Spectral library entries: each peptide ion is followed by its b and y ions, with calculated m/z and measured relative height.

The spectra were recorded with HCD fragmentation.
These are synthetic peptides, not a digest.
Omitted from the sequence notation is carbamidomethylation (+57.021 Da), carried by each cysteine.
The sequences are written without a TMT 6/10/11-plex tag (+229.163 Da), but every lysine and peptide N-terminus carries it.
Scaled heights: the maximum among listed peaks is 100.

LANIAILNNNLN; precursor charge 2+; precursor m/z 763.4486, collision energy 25
133.0608 = 4 (y1)
246.1448 = 13 (y2)
343.2543 = 3 (b1)
360.1878 = 5 (y3)
414.2914 = 3 (b2)
474.2307 = 5 (y4)
528.3343 = 8 (b3)
588.2736 = 8 (y5)
701.3577 = 13 (y6)
712.4555 = 54 (b5)
814.4418 = 3 (y7)
825.5396 = 100 (b6)
938.6236 = 43 (b7)
1052.6665 = 14 (b8)
1166.7095 = 7 (b9)
1280.7524 = 7 (b10)

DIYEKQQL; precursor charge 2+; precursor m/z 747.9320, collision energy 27
260.1605 = 3 (y2)
345.1971 = 44 (b1)
388.2191 = 2 (y3)
458.2812 = 26 (b2)
554.3262 = 16 (b5^2)
618.3555 = 50 (b6^2)
621.3445 = 11 (b3)
682.3847 = 100 (b7^2)
745.4769 = 17 (y4)
750.3871 = 17 (b4)
874.5195 = 8 (y5)
1037.5829 = 13 (y6)
1107.6450 = 3 (b5)
1150.6670 = 12 (y7)
1235.7036 = 1 (b6)

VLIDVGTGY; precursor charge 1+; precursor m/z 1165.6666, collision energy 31
329.2386 = 24 (b1)
442.3227 = 39 (b2)
555.4067 = 26 (b3)
670.4337 = 100 (b4)
769.5021 = 27 (b5)
826.5236 = 16 (b6)
927.5712 = 10 (b7)
984.5927 = 6 (b8)

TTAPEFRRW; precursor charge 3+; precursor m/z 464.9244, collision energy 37
205.0972 = 5 (y1)
259.1533 = 3 (y3^2)
331.2179 = 22 (b1)
332.6875 = 76 (y4^2)
361.1983 = 12 (y2)
432.2656 = 87 (b2)
445.7352 = 7 (y6^2)
481.2538 = 6 (y7^2)
503.3027 = 100 (b3)
516.7874 = 12 (b7^2)
531.7776 = 10 (y8^2)
729.3980 = 36 (b5)
876.4664 = 4 (b6)
890.4631 = 9 (y6)

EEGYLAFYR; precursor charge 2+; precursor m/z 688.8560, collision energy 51
175.1190 = 58 (y1)
338.1823 = 6 (y2)
359.2128 = 40 (b1)
485.2507 = 2 (y3)
488.2554 = 45 (b2)
545.2769 = 100 (b3)
556.2878 = 2 (y4)
708.3402 = 57 (b4)
821.4243 = 11 (b5)
892.4614 = 1 (b6)